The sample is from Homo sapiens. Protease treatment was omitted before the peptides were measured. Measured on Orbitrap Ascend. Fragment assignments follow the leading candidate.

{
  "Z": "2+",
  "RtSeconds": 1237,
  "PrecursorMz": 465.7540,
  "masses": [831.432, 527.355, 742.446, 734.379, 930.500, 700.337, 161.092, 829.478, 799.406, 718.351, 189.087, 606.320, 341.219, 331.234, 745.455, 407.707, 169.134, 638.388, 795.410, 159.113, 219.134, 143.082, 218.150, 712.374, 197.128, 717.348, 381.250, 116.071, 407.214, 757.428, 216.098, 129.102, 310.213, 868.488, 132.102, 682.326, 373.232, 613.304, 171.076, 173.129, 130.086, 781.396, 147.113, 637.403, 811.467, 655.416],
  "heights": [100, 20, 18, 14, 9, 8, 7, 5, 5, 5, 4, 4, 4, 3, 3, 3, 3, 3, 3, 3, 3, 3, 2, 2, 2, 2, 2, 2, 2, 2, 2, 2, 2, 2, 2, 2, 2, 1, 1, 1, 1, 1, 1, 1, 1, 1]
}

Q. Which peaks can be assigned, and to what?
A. y(1) at 132.102; y(2) at 219.134; y(6) at 606.320; y(7) at 734.379; y(8) at 831.432; b(2) at 197.128; b(7) at 712.374; b(8) at 799.406; y(7)-17 at 717.348; y(8)-18^2 at 407.214; y(8)-17^2 at 407.707; b(8)-18 at 781.396; a(2) at 169.134; p at 930.500; PQRSGS internal at 613.304

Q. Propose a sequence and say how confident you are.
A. VPQRSGSSI
Est. probability: 0.99
Likely also present: TSSQPVIAK, charge 2, m/z 465.77; its peaks: y(1) at 147.113; b(2) at 189.087; y(2) at 218.150; y(3) at 331.234; y(5) at 527.355; y(6) at 655.416; y(7) at 742.446; y(8) at 829.478